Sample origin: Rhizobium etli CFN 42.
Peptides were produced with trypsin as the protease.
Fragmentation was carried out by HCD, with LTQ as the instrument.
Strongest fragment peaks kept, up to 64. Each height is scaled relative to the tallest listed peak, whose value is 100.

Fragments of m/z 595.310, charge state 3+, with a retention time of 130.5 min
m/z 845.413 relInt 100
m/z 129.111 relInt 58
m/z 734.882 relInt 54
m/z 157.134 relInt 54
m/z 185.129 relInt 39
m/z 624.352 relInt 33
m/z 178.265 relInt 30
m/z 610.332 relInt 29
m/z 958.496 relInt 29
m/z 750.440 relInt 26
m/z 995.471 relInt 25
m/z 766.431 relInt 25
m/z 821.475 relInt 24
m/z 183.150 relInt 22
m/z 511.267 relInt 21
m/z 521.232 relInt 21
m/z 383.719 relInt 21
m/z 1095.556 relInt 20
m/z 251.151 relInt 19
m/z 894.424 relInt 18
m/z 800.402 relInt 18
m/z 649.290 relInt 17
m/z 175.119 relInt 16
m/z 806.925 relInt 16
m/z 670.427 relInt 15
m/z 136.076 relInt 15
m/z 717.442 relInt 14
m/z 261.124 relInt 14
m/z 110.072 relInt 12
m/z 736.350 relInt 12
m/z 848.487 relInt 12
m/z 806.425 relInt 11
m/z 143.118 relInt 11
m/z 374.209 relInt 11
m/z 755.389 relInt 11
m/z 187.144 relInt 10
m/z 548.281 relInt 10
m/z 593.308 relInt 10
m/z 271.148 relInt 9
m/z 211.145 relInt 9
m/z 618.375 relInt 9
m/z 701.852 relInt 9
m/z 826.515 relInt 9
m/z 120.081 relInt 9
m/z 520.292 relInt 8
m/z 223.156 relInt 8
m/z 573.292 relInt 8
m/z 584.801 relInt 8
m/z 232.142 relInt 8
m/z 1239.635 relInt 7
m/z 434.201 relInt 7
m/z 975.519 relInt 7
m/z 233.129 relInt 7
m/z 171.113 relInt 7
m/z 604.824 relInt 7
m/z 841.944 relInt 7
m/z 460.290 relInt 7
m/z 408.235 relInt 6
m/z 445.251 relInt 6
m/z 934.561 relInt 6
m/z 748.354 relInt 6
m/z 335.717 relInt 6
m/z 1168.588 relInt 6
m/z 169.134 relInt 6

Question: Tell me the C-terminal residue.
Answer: The residue is arginine (R).

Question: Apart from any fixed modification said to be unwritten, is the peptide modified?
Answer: No, none.

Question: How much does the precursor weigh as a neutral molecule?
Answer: 1782.908 Da, from (m/z − 1.00728) × 3.

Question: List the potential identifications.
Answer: {"ALMPYLHLPVQSGSDR": "99%"}

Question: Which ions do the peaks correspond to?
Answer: y1 175.12 | y4 434.20 | y5 521.23 | y6 649.29 | y7 748.35 | y8 845.41 | y9 958.50 | y10 1095.56 | y10^2 548.28 | y11^2 604.82 | y13^2 734.88 | y14^2 800.40 | b2 185.13 | a2 157.13 | internal-PYL 374.21 | internal-PYLH 511.27 | internal-PYLHL 624.35 | Imm-H 110.07 | Imm-Y 136.08

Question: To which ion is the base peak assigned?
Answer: Identity of m/z 845.413: y8 - the last 8 residues (PVQSGSDR), charge 1+.

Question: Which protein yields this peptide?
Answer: tRNA-2-methylthio-N(6)-dimethylallyladenosine synthase (miaB, Q2KD88), residues 283 to 298.

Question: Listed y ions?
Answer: y1, y4, y5, y6, y7, y8, y9, y10, y11, y13 and y14.

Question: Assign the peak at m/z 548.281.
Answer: m/z 548.281 is assigned as y10^2, that is, the last 10 residues (HLPVQSGSDR), charge 2+.